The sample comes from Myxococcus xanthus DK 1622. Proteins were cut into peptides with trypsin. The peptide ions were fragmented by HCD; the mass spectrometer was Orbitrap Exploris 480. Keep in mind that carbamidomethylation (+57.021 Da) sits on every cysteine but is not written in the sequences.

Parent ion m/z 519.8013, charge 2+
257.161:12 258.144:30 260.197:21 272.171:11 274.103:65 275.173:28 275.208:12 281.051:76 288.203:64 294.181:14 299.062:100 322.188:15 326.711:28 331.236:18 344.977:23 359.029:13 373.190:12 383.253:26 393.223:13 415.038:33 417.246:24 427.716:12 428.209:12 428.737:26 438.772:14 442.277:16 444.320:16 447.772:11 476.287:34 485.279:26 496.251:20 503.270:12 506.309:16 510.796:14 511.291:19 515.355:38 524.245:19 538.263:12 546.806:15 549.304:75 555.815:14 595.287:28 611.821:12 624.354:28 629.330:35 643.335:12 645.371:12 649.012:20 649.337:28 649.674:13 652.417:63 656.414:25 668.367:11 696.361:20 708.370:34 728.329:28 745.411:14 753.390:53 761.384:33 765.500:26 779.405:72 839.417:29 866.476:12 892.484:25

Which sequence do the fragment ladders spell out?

Taking the precursor at m/z 519.8013 with its charge of 2+, we get a neutral mass of 1037.588 Da.

y-ion ladder, read starting at the C-terminus, from H2O plus a proton (19.018):
y2 260.197: +241.179 = a gap (could be K + L/I, in either order)
y3 331.236: +71.039 = A
y4 444.320: +113.084 = L/I
y5 515.355: +71.035 = A
y6 652.417: +137.062 = H
y7 765.500: +113.083 = L/I
Between the last y ion and the whole peptide (MH+): 273.10 = a gap (could be C(+57.02) + L/I, or S + W, in either order)

b ions: N-terminus first, starting mass one proton (1.007):
b? 274.103: +273.096 = a gap (could be C(+57.02) + L/I, or S + W, in either order)
b? 524.245: +250.142 = a gap (could be H + L/I, in either order)
b? 595.287: +71.042 = A
b? 708.370: +113.083 = L/I
b? 779.405: +71.035 = A
b? 892.484: +113.079 = L/I
Delta (MH+ - H2O - last b): 128.10 = K

From these steps alone: [gap 273.096]LHALALK. L is written for L/I.

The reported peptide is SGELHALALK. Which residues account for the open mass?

Gap 273.096 -> SGE (273.096)
Total: 1037.587 Da calculated, 1037.588 Da from the precursor.

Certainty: confident, 99%
Annotation:
ion	m/z
y(2)	260.197
y(3)	331.236
y(4)	444.320
y(5)	515.355
y(6)	652.417
y(6) 2+	326.711
y(7)	765.500
y(7) 2+	383.253
y(8) 2+	447.772
y(9) 2+	476.287
b(3)	274.103
b(5)	524.245
b(6)	595.287
b(7)	708.370
b(8)	779.405
b(9)	892.484
y(8)-H2O 2+	438.772
b(8)-H2O	761.384
a(5)	496.251
parent-H2O 2+	510.796
parent-NH3 2+	511.291
int LHA	322.188
int HALA	393.223